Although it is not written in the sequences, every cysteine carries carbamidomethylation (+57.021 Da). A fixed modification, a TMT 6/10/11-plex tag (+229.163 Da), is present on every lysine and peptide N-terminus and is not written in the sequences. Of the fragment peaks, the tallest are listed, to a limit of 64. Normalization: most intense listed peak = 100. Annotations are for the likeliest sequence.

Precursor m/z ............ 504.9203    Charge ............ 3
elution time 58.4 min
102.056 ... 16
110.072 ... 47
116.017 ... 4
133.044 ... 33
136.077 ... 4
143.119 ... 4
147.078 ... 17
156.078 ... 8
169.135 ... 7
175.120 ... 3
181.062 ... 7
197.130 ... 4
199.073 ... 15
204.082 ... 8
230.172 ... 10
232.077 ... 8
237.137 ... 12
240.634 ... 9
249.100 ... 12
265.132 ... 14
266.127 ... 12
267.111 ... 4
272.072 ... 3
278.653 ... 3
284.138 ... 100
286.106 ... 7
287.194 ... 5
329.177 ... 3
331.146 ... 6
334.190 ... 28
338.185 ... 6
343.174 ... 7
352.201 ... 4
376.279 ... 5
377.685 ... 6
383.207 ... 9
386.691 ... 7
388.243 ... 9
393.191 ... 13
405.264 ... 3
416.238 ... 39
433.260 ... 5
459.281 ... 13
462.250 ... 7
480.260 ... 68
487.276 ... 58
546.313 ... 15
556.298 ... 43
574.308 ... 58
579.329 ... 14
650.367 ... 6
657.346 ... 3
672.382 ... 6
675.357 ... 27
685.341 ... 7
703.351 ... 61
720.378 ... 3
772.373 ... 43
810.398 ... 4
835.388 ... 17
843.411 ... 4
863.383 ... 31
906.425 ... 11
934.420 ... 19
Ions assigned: 147.08 = y1 +Q; 284.14 = y2 +H; 383.21 = y3 +V; 480.26 = y4 +P; 240.63 = y4 2+; 579.33 = y5 +V; 650.37 = y6 +A; 810.40 = y7 +C; 287.19 = b1 +G; 416.24 = b2 +E; 487.28 = b3 +A; 574.31 = b4 +S; 703.35 = b5 +E; 863.38 = b6 +C; 934.42 = b7 +A; 266.13 = y2-H2O; 267.11 = y2-NH3; 462.25 = y4-H2O; 556.30 = b4-H2O; 685.34 = b5-H2O; 388.24 = a2; 459.28 = a3; 546.31 = a4; 675.36 = a5; 835.39 = a6; 906.43 = a7; 169.14 = internal VP-CO; 197.13 = internal VP; 204.08 = internal CA-CO; 232.08 = internal CA; 237.14 = internal VH; 331.15 = internal CAV; 334.19 = internal PVH; 433.26 = internal VPVH; 102.06 = immonium E; 110.07 = immonium H; 133.04 = immonium C(cam); 230.17 = tag ion
Possible identities:
1) GEASECAVPVHQ [0.99]
PTMs: only the fixed ones
Calculated mass: 1511.7241 Da
Matched intensity: 81%
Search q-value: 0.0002
From protein: Molybdenum cofactor synthesis domain protein (Dhaf_1403, B8FNT4)
Stretches of unproven order: none

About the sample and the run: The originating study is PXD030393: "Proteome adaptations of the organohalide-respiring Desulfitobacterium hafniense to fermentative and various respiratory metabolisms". Sample origin: Desulfitobacterium hafniense DCB-2. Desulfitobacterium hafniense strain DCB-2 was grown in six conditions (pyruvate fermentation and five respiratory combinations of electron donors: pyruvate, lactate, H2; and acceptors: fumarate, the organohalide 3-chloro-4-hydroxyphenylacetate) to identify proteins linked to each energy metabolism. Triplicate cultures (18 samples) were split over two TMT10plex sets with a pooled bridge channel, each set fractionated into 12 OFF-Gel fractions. Conditions of this sample: strain: DCB-2; material: cells; extract: OFF-Gel peptide fraction; fraction: 02. Cleaved with trypsin. Acquired on Orbitrap Fusion Lumos with HCD.